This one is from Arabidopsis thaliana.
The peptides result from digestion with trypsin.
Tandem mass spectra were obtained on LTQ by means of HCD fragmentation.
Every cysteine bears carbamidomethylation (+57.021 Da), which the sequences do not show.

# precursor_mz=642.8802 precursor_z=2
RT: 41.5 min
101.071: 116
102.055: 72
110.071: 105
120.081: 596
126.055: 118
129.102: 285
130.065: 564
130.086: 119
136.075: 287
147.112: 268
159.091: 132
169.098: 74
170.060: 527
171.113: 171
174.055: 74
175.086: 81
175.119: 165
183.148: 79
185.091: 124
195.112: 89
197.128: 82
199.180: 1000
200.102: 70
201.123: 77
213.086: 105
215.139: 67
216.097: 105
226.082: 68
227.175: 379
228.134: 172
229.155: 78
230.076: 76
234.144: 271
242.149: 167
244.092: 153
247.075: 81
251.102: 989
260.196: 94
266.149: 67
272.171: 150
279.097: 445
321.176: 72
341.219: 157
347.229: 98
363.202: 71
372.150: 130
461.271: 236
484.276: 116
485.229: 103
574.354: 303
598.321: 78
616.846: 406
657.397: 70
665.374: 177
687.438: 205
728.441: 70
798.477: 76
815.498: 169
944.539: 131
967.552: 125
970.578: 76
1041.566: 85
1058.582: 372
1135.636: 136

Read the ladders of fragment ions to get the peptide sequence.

Precursor m/z 642.8802 at 2+ works out to 1283.746 Da neutral mass.

y-ion ladder, read starting at the C-terminus, from H2O plus a proton (19.018):
y1 147.112: +128.094 = K
y2 234.144: +87.032 = S
y3 347.229: +113.085 = L/I
y4 461.271: +114.042 = N
y5 574.354: +113.083 = L/I
y6 687.438: +113.084 = L/I
y7 815.498: +128.060 = Q
y8 944.539: +129.041 = E
y9 1058.582: +114.043 = N
Delta mass, final y ion to intact peptide (MH+): 226.17 = maybe L/I + L/I

b series | from N-terminus | start H+ (1.007):
b2 227.175: +226.168 = maybe L/I + L/I
b3 341.219: +114.044 = N
b5 598.321: +257.102 = tentatively A + W, or C(+57.02) + P, or E + Q, order unknown

From these steps alone: <226.168>NEQLLNLSK. Mass does not tell L from I, so L stands for either.

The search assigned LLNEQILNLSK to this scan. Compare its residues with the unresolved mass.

226.168 = LL (calculated 226.168)
The whole peptide comes to 1283.745 Da, against 1283.746 measured.

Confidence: 99%
Assigned peaks: 147.112 = y1 +K, 234.144 = y2 +S, 347.229 = y3 +L, 461.271 = y4 +N, 574.354 = y5 +L, 687.438 = y6 +I, 815.498 = y7 +Q, 944.539 = y8 +E, 1058.582 = y9 +N, 227.175 = b2 +LL, 341.219 = b3 +N, 598.321 = b5 +EQ, 129.102 = y1-H2O, 130.086 = y1-NH3, 798.477 = y7-NH3, 199.180 = a2, 372.150 = internal NEQ, 484.276 = internal EQIL, 101.071 = immonium Q, 102.055 = immonium E